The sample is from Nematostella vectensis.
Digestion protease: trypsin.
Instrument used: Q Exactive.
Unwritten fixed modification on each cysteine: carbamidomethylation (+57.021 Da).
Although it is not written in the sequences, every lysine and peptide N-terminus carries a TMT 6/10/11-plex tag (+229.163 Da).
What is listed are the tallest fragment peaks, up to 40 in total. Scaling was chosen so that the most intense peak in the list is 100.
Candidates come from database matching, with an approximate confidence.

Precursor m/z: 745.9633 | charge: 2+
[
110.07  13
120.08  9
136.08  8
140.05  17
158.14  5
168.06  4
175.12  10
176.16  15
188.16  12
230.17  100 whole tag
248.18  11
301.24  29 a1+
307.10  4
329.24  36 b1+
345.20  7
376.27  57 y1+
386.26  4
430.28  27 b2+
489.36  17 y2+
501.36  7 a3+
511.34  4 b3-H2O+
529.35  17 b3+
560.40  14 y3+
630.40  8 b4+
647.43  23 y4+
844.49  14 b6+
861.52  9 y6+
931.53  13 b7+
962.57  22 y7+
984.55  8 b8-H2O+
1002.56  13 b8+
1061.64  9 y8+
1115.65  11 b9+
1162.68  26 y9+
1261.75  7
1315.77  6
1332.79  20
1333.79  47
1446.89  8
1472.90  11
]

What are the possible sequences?
VTVTDVSAIK
Confidence: secure, 99%

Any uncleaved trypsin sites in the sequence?
None.

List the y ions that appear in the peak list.
y1, y2, y3, y4, y6, y7, y8 and y9.

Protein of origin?
Calx-beta domain-containing protein (NEMVEDRAFT_v1g216895, A7SSS2), residues 17 to 26.

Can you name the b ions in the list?
b1, b2, b3, b4, b6, b7, b8 and b9.